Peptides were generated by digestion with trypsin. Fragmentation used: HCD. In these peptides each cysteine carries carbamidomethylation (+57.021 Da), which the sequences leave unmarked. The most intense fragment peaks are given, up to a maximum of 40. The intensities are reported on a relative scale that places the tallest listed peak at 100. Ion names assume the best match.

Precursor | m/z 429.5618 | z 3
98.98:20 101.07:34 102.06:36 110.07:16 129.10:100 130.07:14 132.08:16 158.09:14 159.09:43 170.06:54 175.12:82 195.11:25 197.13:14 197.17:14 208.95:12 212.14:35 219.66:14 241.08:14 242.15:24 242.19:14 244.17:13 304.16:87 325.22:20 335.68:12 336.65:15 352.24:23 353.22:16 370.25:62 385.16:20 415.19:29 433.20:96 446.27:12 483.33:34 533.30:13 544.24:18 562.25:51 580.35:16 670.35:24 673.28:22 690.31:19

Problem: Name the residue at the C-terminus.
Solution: R, that is, arginine.

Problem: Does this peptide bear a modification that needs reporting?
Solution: No modifications to list.

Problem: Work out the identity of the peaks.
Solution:
175.12 → y(1)
304.16 → y(2)
433.20 → y(3)
562.25 → y(4)
690.31 → y(5)
242.19 → b(2)
370.25 → b(3)
483.33 → b(4)
158.09 → y(1)-17
415.19 → y(3)-18
544.24 → y(4)-18
673.28 → y(5)-17
336.65 → y(5)-18^2
352.24 → b(3)-18
353.22 → b(3)-17
580.35 → b(5)-17
242.15 → int IQ
101.07 → immonium Q
102.06 → immonium E

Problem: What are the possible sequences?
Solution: KIQINQEEER
Reliability: near certain, 99%
Not ruled out: none close

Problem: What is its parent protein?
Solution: RNA-binding protein 34 (RBM34, P42696), residues 171 to 180.